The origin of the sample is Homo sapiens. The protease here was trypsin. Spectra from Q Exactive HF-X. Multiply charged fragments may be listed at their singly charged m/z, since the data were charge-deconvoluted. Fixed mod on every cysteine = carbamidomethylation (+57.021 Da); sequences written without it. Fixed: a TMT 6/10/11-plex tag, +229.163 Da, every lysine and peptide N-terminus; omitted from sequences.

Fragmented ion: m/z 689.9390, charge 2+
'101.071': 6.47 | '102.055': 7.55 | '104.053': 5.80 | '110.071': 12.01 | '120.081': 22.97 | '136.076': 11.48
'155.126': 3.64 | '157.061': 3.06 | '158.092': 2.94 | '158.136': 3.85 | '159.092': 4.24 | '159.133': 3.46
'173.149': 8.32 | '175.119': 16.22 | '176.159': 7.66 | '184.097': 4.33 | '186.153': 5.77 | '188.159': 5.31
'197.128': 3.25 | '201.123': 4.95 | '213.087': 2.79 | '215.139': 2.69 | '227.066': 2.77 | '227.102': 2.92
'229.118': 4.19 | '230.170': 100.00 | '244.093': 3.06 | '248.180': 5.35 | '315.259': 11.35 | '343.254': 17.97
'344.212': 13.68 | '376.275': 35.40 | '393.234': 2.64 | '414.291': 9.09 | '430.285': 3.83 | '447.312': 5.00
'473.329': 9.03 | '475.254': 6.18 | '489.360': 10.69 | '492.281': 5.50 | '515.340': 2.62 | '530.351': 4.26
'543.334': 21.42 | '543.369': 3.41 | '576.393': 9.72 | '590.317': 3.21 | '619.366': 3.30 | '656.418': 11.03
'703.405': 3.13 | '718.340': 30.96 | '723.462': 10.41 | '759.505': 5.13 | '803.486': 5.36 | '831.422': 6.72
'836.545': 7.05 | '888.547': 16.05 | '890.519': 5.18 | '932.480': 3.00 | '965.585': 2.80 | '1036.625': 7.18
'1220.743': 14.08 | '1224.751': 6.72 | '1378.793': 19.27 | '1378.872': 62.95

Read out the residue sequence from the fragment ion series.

The precursor m/z of 689.9390 at charge 2+ translates to a neutral mass of 1377.863 Da.

y series | from C-terminus | start H2O + H+ (19.018):
y1 376.275: +357.257 = K(+229.16)
y2 489.360: +113.085 = L/I
y3 576.393: +87.033 = S
y4 723.462: +147.069 = F
y5 836.545: +113.083 = L/I
y6 965.585: +129.040 = E
y7 1036.625: +71.040 = A
From the end of the y ladder to the whole peptide (MH+): 342.25 = L/I with the terminal +229.16

The b series is read from the N-terminus and starts from a proton (1.007):
b1 343.254: +342.247 = L/I with the terminal +229.16
b2 414.291: +71.037 = A
b3 543.334: +129.043 = E
b4 656.418: +113.084 = L/I
b5 803.486: +147.068 = F
b6 890.519: +87.033 = S
(MH+ - H2O) less the final b ion: 470.34 = a gap (could be K(+229.16) + L/I, in either order)

The spectrum is assigned to LAEIFSLK, calculated mass 1377.864 Da. Note that the steps do not separate L from I.

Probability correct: 99%
Peaks accounted for:
m/z 230.17: intact tag
m/z 1378.87: precursor
m/z 376.28: y1
m/z 120.08: immonium F
m/z 543.33: b3
m/z 343.25: b1
m/z 315.26: a1
m/z 656.42: b4
m/z 489.36: y2
m/z 723.46: y4
m/z 576.39: y3
m/z 414.29: b2
m/z 102.06: immonium E
m/z 1036.63: y7
m/z 836.55: y5
m/z 803.49: b5
m/z 890.52: b6
m/z 965.59: y6
m/z 515.34: a3